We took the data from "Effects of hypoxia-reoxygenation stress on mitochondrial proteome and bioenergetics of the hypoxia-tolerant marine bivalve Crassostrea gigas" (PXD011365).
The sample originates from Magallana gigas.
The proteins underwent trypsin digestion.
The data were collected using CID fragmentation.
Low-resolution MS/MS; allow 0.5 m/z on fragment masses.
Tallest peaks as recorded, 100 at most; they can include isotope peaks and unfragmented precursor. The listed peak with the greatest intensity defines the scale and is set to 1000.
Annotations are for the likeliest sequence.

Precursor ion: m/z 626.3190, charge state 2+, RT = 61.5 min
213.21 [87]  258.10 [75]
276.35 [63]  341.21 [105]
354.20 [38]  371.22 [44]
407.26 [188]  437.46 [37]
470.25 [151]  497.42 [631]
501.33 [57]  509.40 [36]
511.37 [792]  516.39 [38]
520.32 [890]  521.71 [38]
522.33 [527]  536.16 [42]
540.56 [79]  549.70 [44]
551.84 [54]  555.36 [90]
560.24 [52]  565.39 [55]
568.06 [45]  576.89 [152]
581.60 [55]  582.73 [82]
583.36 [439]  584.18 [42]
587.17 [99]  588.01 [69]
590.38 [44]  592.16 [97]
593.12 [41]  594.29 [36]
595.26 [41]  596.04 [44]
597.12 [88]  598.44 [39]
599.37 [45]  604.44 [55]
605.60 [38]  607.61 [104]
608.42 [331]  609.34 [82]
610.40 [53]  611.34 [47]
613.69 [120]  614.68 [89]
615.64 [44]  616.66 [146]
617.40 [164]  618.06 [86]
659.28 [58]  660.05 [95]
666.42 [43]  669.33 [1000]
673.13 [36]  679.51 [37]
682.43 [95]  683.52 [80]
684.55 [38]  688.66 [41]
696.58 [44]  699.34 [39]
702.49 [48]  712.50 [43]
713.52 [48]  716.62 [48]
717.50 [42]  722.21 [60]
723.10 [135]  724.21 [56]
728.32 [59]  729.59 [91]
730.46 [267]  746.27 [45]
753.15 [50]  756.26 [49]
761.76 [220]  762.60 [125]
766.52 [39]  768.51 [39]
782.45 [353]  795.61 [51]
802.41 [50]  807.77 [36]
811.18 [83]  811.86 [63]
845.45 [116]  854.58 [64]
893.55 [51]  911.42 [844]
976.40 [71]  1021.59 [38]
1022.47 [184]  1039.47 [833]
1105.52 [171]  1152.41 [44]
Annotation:
669.33 y(5)
520.32 y(8)^2+
911.42 y(7)
1039.47 y(8)
511.37 y(8)-18^2+
522.33 y(4)
583.36 b(5)
782.45 y(6)
730.46 b(6)
407.26 y(3)
1022.47 y(8)-17
1105.52 b(9)
617.40 precursor-18^2+
576.89 y(9)^2+
470.25 b(4)
845.45 b(7)
341.21 b(3)
555.36 a(5)
213.21 b(2)
976.40 b(8)
565.39 b(5)-18
712.50 b(6)-18
584.18 b(5) M+1
Sequences that fit:
#1 VLQEIFDMEK | 99%
Modifications: none
Mass error: +1.4 ppm
Bond coverage: 9 of 9
Precursor neutral mass: 1250.623 Da